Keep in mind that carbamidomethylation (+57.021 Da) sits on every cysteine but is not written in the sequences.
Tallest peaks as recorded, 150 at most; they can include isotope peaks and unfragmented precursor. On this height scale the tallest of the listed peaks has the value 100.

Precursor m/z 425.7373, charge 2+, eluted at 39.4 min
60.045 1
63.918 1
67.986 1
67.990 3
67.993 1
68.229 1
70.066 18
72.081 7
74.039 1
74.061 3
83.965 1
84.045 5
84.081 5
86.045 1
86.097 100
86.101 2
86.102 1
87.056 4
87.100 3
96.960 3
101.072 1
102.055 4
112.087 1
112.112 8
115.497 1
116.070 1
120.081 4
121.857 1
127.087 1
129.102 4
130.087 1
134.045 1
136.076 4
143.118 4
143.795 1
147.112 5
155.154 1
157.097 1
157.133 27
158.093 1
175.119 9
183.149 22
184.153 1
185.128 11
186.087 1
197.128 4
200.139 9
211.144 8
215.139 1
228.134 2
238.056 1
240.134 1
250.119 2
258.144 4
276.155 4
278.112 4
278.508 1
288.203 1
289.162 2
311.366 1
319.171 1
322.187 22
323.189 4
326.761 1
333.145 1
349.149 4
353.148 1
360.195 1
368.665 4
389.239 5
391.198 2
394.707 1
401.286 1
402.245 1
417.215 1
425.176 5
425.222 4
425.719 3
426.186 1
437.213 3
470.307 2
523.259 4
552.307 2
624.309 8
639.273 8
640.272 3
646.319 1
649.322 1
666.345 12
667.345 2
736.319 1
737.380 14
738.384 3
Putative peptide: LANYLEK
How sure: strong
Other possibilities: none in contention
Modifications: none
Formula: C39H63N9O12
Monoisotopic mass: 849.4596 Da
Precursor mass error: +0.5 ppm
Bonds covered: 6 of 6
Observed mass: 849.460 Da
Order not shown by the fragments: none
Peak assignments: 84.045: immonium E-H2O | 84.081: immonium K-NH3 | 86.097: immonium L/I | 87.056: immonium N | 102.055: immonium E | 129.102: y1-H2O | 130.087: y1-NH3 | 136.076: immonium Y | 147.112: y1 | 157.133: a2 | 158.093: int. AN-CO | 185.128: b2 | 186.087: int. AN | 250.119: int. NY-CO | 258.144: y2-H2O | 276.155: y2 | 278.112: int. NY | 349.149: int. ANY | 389.239: y3 | 391.198: int. NYL | 552.307: y4 | 649.322: y5-NH3 | 666.345: y5 | 667.345: y5+i | 737.380: y6 | 738.384: y6+i

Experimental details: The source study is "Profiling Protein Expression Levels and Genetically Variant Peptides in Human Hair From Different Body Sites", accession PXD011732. The biological source of the sample is Homo sapiens. Proteolysis: trypsin. Acquisition details: instrument Q Exactive, fragmentation HCD.